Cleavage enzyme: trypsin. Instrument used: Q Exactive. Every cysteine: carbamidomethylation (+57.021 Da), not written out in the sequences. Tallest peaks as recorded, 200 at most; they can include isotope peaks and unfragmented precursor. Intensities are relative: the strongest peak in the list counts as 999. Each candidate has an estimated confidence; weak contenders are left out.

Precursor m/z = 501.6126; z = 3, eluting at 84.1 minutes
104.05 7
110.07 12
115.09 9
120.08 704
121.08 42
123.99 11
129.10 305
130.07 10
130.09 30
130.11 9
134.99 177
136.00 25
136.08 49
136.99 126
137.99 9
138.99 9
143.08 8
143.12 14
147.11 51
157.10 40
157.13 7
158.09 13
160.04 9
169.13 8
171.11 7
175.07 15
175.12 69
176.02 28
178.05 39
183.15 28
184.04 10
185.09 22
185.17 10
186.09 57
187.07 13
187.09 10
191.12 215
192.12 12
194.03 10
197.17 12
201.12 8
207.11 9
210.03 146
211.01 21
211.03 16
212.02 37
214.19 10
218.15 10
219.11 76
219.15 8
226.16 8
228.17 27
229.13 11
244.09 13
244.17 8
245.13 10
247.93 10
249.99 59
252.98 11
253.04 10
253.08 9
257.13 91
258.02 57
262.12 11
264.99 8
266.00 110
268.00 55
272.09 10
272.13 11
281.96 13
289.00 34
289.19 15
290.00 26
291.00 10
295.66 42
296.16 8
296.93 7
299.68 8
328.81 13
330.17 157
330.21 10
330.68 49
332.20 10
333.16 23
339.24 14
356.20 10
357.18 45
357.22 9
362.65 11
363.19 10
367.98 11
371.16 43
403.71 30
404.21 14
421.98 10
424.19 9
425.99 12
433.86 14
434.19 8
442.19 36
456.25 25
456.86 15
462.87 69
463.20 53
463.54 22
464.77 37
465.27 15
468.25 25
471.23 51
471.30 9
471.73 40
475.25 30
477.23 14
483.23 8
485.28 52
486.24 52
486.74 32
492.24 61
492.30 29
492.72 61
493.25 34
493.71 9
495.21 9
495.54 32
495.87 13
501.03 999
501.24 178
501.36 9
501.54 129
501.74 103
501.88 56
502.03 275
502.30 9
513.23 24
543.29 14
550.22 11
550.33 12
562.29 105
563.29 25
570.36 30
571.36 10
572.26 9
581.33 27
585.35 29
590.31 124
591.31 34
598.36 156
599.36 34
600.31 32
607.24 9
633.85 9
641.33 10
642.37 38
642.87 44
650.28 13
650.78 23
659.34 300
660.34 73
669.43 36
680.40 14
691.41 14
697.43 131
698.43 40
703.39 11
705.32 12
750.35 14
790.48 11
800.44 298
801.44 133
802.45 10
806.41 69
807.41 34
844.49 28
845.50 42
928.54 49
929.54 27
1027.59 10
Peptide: KIDQLVFPSADAAK (confident)
Formula: C68H111N17O21; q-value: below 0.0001; Precursor neutral mass: 1501.816 Da; Order taken from the database: K1-D3, A10-D11
Annotation:
mz,ion
147.11,y1 +K
218.15,y2 +A
289.19,y3 +A
475.25,y5 +AD
562.29,y6 +S
659.34,y7 +P
330.17,y7²⁺
806.41,y8 +F
403.71,y8²⁺
357.22,b3 +KID
485.28,b4 +Q
598.36,b5 +L
299.68,b5²⁺
697.43,b6 +V
844.49,b7 +F
129.10,y1-H2O
130.09,y1-NH3
201.12,y2-NH3
641.33,y7-H2O
468.25,b4-NH3
581.33,b5-NH3
680.40,b6-NH3
214.19,a2
570.36,a5
669.43,a6
357.18,internal IDQ
371.16,internal PSAD
442.19,internal PSADA
513.23,internal PSADAA
120.08,F immonium
121.08,F immonium M+1
130.11,y1-H2O M+1
330.68,y7²⁺ M+1
404.21,y8²⁺ M+1
563.29,y6 M+1
571.36,a5 M+1
599.36,b5 M+1
660.34,y7 M+1
698.43,b6 M+1
807.41,y8 M+1
Another precursor seems to contribute: AFNAAVKPLPGFNR, charge 3, m/z 501.28; its peaks: y1 175.12, b2 219.11, b3 333.16, y4 493.25, y5 590.31, y7 800.44, y8 928.54